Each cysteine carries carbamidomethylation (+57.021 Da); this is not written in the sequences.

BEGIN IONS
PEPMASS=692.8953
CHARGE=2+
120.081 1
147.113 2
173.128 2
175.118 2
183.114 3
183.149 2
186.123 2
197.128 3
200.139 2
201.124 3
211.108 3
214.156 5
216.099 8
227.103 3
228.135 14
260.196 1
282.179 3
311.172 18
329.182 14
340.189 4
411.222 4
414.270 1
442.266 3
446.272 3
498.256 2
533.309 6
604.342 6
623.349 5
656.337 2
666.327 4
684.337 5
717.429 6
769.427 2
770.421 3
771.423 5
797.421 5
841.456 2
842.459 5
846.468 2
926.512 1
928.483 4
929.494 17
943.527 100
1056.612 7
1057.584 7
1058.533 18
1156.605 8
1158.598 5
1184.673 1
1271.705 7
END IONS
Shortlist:
#1 ISQLPELASWIK (secure)
Modified residues: none
Mass error: -0.1 ppm
Cleavages seen: 11 of 11
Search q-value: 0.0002
Protein's organism: Trichoplusia ni
Measured neutral mass: 1383.776 Da
Residues the ladder does not order: none
Peak assignments:
943.527  y8
311.172  b3-H2O
329.182  b3
216.099  int(SQ)
1056.612  y9
1271.705  y11
604.342  y5
717.429  y6
533.309  y4
684.337  int(PELASW)
340.189  int(LPE)
411.222  int(PELA)
227.103  int(PE)
446.272  y3
183.114  b2-H2O
201.124  b2
442.266  b4
173.128  a2
846.468  y7
498.256  int(PELAS)
147.113  y1
414.270  a4
260.196  y2
1184.673  y10
926.512  y8-NH3

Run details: Organisms in this study: Spodoptera frugiperda and Trichoplusia ni. Sample conditions: strain: High Five; material: cells; extract: tryptic peptides, high pH reversed-phase prefractionated; method: MaxQuant Andromeda peak list, HCD FTMS. Enzymatic digestion was performed using trypsin. Where isotope peaks gave a fragment's charge, it was converted to its singly charged m/z.